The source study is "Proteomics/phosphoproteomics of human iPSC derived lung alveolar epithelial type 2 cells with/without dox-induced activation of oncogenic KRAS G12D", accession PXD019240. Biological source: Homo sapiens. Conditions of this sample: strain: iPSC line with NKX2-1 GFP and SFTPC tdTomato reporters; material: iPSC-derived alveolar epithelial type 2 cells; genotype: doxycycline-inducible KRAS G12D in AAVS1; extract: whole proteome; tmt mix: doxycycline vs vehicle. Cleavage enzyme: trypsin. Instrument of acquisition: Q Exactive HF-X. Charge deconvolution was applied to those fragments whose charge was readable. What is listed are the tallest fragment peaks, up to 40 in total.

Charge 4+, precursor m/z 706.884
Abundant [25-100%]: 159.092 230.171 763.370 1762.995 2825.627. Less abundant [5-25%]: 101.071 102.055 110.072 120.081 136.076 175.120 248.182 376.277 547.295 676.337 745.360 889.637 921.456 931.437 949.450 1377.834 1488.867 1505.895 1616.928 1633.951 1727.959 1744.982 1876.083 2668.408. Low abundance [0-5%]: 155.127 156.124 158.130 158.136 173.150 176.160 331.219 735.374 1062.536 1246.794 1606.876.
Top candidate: (tmt)-TSEESWIEQQMLEDK(tmt)K(tmt)R
Conf.: near certain, 99%
Mods: a TMT 6/10/11-plex tag on the N-terminus, a TMT 6/10/11-plex tag on K15 and a TMT 6/10/11-plex tag on K16
Molecular formula: C114[13C]12H205N28[15N]3O39S
Matched intensity: 61%
Backbone bonds with an ion: 12 of 16
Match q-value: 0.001
Precursor neutral mass: 2823.507 Da
Stretches of unproven order: S2-E3, L12-D14
Peaks accounted for:
immonium Q: 101.071
immonium E: 102.055
immonium W: 159.092
y(1): 175.120
intact tag: 230.171
b(1): 331.219
b(3): 547.295
b(4): 676.337
a(5): 735.374
b(5)-H2O: 745.360
b(5): 763.370
y(3): 889.637
a(6): 921.456
b(6)-H2O: 931.437
b(6): 949.450
b(7): 1062.536
y(6): 1246.794
y(7): 1377.834
y(8)-NH3: 1488.867
y(8): 1505.895
y(9)-NH3: 1616.928
y(9): 1633.951
y(10)-H2O: 1744.982
y(10): 1762.995
y(11): 1876.083